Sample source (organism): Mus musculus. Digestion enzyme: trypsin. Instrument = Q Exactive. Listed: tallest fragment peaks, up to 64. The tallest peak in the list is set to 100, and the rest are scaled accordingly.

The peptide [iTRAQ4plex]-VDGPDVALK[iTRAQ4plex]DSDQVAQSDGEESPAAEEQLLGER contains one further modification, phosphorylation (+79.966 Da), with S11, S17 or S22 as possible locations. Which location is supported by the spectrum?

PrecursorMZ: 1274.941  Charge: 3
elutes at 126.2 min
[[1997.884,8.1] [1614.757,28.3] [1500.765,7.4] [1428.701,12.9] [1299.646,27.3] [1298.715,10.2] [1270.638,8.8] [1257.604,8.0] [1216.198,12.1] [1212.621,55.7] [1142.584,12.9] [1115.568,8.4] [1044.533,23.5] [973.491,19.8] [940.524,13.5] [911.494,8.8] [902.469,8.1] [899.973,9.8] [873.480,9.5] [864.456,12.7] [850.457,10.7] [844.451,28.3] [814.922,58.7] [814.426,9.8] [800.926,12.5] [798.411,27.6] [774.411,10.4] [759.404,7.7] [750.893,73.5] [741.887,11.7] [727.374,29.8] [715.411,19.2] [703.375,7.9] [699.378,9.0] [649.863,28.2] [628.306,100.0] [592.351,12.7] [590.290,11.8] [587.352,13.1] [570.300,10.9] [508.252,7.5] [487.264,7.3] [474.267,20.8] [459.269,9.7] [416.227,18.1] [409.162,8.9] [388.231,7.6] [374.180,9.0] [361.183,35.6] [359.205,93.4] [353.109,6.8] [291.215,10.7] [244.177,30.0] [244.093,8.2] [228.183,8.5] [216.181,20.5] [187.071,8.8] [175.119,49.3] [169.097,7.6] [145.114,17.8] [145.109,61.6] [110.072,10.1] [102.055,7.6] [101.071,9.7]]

Modification site S17, peptide [iTRAQ4plex]-VDGPDVALK[iTRAQ4plex]DSDQVAQS[Phospho]DGEESPAAEEQLLGER. S17, not S22, is consistent with y12 at 1299.646, y13 at 1428.701 and y15 at 1614.757. Putting the modification on S17 matches b12++ at 750.893, b13++ at 814.922 and b14++ at 864.456; putting it on S11 does not.

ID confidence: fairly confident
Assignments: 101.07 is Imm-Q, 102.06 is Imm-E, 145.11 is intact tag, 169.10 is internal PA, 175.12 is y1, 187.07 is internal GE, 216.18 is a1, 244.09 is internal DQ, 244.18 is b1, 359.21 is b2, 361.18 is y3, 388.23 is a3, 416.23 is b3, 474.27 is y4, 587.35 is y5, 590.29 is internal K[iTRAQ4plex]DSD, 592.35 is b9++, 628.31 is b5, 649.86 is b10++, 699.38 is a6, 715.41 is y6, 727.37 is b6, 741.89 is b12-H2O++, 750.89 is b12++, 798.41 is b7, 814.92 is b13++, 844.45 is y7, 864.46 is b14++, 899.97 is b15++, 911.49 is b8, 973.49 is y8, 1044.53 is y9, 1115.57 is y10, 1212.62 is y11, 1298.72 is b10, 1299.65 is y12, 1428.70 is y13, 1500.77 is b12, 1614.76 is y15